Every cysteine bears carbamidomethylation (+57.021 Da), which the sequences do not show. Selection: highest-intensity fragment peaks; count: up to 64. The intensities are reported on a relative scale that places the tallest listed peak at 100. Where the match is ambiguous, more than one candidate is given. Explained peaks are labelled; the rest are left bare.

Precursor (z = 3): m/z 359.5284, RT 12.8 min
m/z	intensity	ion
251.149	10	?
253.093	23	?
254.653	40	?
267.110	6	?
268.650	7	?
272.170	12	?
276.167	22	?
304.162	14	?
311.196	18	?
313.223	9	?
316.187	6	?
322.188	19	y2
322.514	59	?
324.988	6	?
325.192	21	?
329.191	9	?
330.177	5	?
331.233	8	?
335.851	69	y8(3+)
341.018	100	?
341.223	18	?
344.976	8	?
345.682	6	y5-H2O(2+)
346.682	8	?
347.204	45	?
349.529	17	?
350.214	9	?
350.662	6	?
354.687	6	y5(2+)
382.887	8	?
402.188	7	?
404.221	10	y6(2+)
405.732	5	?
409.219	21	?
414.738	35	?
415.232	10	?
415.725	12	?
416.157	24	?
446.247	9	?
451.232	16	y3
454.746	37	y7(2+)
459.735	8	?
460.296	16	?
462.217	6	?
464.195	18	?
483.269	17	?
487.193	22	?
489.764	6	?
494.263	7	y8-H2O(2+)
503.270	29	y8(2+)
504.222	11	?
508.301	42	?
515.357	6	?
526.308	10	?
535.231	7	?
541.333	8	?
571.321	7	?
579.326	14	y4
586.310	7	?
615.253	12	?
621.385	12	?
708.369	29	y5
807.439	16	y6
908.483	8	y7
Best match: APTVEKEFR
Certainty: 0.99
Theoretical neutral mass: 1075.5662 Da; Error: -2.6 ppm; Cleavages seen: 7 of 8; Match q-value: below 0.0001; Protein's organism: Myxococcus xanthus; Measured neutral mass: 1075.563 Da
Likely interfering peptide: DHYAQLATR/3 at m/z 358.85, with b2 253.093, y2 276.167, y3 347.204, b3 416.157, b4 487.193, b5 615.253

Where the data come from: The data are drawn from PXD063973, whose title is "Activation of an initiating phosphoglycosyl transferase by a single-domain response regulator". The sample comes from Myxococcus xanthus DK 1622. Sample conditions: strain: DK1622 background; material: cells. The proteins had been digested by trypsin. The instrument in this experiment was Orbitrap Exploris 480; ions were fragmented by HCD.